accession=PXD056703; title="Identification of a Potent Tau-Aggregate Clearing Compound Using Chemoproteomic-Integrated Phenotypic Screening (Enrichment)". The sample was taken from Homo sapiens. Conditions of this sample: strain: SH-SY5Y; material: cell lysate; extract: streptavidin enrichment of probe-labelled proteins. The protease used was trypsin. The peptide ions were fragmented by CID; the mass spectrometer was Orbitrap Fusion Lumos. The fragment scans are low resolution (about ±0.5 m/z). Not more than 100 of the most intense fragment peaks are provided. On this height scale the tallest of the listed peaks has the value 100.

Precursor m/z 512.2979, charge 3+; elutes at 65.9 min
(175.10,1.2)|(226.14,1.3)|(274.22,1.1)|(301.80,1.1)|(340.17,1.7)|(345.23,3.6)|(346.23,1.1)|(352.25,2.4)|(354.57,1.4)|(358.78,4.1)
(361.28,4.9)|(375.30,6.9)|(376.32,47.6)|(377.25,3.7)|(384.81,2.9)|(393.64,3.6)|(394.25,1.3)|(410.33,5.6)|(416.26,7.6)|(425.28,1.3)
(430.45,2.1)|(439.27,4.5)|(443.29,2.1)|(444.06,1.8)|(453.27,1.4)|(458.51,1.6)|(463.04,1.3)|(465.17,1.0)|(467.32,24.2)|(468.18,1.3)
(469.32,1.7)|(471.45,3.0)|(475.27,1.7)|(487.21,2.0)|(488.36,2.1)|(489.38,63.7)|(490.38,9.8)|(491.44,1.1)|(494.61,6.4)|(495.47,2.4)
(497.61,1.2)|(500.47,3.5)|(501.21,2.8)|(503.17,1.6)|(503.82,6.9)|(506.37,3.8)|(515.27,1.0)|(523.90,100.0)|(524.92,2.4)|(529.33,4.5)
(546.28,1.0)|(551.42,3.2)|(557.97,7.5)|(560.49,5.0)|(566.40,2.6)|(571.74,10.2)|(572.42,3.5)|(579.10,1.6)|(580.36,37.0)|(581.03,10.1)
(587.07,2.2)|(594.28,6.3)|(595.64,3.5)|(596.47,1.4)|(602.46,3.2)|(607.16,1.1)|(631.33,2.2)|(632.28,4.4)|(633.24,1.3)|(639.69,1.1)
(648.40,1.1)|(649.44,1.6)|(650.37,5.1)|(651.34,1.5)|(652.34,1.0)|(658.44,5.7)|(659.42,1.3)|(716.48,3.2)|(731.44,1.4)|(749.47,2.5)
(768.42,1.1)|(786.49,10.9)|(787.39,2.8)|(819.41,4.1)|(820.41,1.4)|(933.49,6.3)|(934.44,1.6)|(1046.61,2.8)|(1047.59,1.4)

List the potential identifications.
EK(tmt)YVQELAAVR [0.99]

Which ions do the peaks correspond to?
* 345.23 = y3 +AVR
* 416.26 = y4 +A
* 529.33 = y5 +L
* 658.44 = y6 +E
* 786.49 = y7 +Q
* 393.64 = y7^2
* 443.29 = y8^2 +V
* 650.37 = b3 +EK(tmt)Y
* 749.47 = b4 +V
* 375.30 = b4^2
* 439.27 = b5^2 +Q
* 503.82 = b6^2 +E
* 560.49 = b7^2 +L
* 631.33 = b9^2 +AA
* 651.34 = b3 isotope
* 659.42 = y6 isotope
* 787.39 = y7 isotope